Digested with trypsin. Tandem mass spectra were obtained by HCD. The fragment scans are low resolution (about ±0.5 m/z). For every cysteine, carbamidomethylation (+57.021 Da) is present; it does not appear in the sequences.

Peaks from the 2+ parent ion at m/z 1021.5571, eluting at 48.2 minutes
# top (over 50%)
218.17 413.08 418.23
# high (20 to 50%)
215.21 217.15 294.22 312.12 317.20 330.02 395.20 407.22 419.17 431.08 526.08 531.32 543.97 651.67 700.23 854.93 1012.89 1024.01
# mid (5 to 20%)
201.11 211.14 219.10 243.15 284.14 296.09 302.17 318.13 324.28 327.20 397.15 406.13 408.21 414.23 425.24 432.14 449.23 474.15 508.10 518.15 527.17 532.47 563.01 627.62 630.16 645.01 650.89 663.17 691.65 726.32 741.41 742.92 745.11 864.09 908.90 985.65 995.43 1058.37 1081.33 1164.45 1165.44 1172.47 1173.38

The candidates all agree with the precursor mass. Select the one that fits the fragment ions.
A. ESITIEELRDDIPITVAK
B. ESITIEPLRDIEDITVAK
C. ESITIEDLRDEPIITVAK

Option C: ESITIEDLRDEPIITVAK.

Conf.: confident
Explained peaks:
218.17	y2
418.23	y4
413.08	b4-H2O
317.20	y3
700.23	b12++
431.08	b4
312.12	b3-H2O
531.32	y5
330.02	b3
419.17	y4 isotope
217.15	b2
201.11	y2-NH3
1172.47	b10
414.23	b4-H2O isotope
1173.38	b10 isotope
985.65	y9
741.41	y7
302.17	a3